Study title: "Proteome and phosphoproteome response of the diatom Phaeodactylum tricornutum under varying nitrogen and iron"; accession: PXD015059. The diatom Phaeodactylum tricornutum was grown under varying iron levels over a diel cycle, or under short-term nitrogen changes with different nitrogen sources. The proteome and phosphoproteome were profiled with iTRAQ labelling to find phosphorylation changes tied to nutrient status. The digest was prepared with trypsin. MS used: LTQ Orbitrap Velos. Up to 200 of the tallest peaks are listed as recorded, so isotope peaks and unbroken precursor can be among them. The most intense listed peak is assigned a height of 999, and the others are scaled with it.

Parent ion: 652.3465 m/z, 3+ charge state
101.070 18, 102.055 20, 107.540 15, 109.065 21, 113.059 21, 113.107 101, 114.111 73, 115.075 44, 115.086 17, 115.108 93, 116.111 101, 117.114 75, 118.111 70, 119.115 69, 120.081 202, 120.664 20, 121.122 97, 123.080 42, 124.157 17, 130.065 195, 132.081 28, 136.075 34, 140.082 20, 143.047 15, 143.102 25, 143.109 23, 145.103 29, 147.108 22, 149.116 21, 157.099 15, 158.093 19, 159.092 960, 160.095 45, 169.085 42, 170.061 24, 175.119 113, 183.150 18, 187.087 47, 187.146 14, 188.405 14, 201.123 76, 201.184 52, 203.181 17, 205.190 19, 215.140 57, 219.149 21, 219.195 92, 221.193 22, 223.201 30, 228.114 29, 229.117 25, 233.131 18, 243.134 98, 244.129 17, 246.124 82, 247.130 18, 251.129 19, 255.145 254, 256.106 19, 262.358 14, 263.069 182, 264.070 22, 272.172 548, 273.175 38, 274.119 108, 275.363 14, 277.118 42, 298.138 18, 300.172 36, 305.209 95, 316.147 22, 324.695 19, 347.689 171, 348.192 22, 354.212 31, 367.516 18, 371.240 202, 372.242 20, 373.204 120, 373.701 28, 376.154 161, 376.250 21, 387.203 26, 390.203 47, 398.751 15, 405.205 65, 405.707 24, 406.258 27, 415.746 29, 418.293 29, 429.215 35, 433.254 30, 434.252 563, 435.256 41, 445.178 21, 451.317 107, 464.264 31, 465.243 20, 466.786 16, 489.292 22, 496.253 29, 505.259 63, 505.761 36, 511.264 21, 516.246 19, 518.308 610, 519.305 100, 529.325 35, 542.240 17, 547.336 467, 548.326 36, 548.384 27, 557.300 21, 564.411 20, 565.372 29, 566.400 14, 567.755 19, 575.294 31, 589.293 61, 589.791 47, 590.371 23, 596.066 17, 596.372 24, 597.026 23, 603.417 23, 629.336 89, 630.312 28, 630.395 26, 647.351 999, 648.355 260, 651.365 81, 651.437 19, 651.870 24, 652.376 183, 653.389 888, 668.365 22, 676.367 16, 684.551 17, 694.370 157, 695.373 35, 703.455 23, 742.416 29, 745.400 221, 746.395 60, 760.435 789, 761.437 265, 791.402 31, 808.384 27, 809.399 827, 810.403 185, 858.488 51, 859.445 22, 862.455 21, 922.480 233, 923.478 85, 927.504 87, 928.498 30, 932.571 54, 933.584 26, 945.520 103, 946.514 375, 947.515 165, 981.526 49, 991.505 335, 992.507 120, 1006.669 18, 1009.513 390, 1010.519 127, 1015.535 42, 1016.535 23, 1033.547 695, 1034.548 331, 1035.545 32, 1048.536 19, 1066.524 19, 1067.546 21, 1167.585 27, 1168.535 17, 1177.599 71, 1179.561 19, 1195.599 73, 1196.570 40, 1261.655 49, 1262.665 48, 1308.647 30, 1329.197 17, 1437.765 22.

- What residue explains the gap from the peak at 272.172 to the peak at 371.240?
  A residue mass of 99.068, that of valine (V), matches the observed gap of 99.068.

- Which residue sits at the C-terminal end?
  Arginine, i.e. R.

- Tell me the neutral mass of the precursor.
  Take the m/z, subtract 1.00728, multiply what remains by 3, and you get 1954.018 Da.

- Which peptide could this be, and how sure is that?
  (itraq8)-EIM(ox)DLSWLEFVPR
Reliability: 0.99
Other contenders: none

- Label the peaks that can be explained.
  102.06 imm E; 113.11 reporter ion; 114.11 reporter ion; 115.11 reporter ion; 116.11 reporter ion; 117.11 reporter ion; 118.11 reporter ion; 119.12 reporter ion; 121.12 reporter ion; 158.09 y1-NH3; 159.09 imm W; 160.10 imm W+i; 175.12 y1; 201.12 int. LS; 215.14 int. LE-CO; 229.12 int. DL; 243.13 int. LE; 246.12 int. SW-CO; 247.13 int. SW-CO+i; 255.15 y2-NH3; 256.11 int. SW-H2O; 263.07 int. M(ox)D; 264.07 int. M(ox)D+i; 272.17 y2; 273.18 y2+i; 274.12 int. SW; 277.12 int. EF; 300.17 int. WL; 354.21 y3-NH3; 371.24 y3; 372.24 y3+i; 376.15 int. IM(ox)D; 387.20 int. LSW; 390.20 int. LEF; 406.26 a1; 429.22 int. WLE; 434.25 b1; 435.26 b1+i; 465.24 y7-NH3²⁺; 516.25 int. SWLE; 518.31 y4; 529.33 b2-H2O; 547.34 b2; 629.34 y5-H2O; 647.35 y5; 648.36 y5+i; 676.37 b3-H2O; 694.37 b3; 695.37 b3+i; 742.42 y6-H2O; 745.40 b4-CH4SO; 760.44 y6; 761.44 y6+i; 809.40 b4; 810.40 b4+i; 858.49 b5-CH4SO; 922.48 b5; 923.48 b5+i; 945.52 b6-CH4SO; 946.51 y7; 947.52 y7+i; 981.53 a6; 991.51 b6-H2O; 992.51 b6-H2O+i; 1009.51 b6; 1010.52 b6+i; 1015.54 y8-H2O; 1016.54 y8-H2O+i; 1033.55 y8; 1034.55 y8+i; 1035.55 y8+2i; 1195.60 b7; 1261.66 y10; 1262.67 y10+i

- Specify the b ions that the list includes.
  b1, b2, b3, b4, b5, b6 and b7.